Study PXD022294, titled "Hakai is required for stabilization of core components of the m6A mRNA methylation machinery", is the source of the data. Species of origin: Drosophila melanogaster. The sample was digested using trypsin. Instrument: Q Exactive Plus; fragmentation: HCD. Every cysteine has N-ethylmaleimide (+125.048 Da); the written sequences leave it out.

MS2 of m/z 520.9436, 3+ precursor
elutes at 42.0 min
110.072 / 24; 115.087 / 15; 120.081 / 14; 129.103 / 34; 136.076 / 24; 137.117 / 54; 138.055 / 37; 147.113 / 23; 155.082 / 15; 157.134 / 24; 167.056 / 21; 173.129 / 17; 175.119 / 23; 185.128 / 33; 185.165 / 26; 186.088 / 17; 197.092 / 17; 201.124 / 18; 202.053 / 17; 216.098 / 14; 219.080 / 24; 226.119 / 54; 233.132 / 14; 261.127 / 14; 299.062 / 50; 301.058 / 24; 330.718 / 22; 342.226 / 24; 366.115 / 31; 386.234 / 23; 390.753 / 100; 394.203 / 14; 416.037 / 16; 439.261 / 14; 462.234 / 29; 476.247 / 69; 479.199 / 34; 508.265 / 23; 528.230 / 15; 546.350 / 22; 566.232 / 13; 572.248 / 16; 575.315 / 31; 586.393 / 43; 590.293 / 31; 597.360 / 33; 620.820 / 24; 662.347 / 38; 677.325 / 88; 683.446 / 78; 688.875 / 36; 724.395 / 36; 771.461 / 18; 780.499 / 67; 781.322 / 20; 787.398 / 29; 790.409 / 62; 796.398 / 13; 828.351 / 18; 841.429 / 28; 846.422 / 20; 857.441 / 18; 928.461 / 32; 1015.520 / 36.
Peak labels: 390.753: y7++ | 683.446: y6+ | 780.499: y7+ | 586.393: y5+ | 129.103: y1-H2O+ | 479.199: b4+ | 366.115: b3+ | 342.226: y6++ | 219.080: b2+ | 147.113: y1+ | 781.322: b7+ | 155.082: b2-CH4SO+ | 439.261: y8-NH3++ | 566.232: b5+
Proposed peptide: AM[Oxidation]M[Oxidation]LSTNPPPITKK
Probability: 99%
Chemical formula: C67H117N17O21S2
Calculated mass: 1559.8051 Da
Share of listed intensity explained: 27%
Protein: IGF-II mRNA-binding protein, isoform L (Imp, M9NF14)
Protein positions: 524-537
Neutral mass: 1559.809 Da
Residues the ladder does not order: A1-M2, T6-N7, P10-K13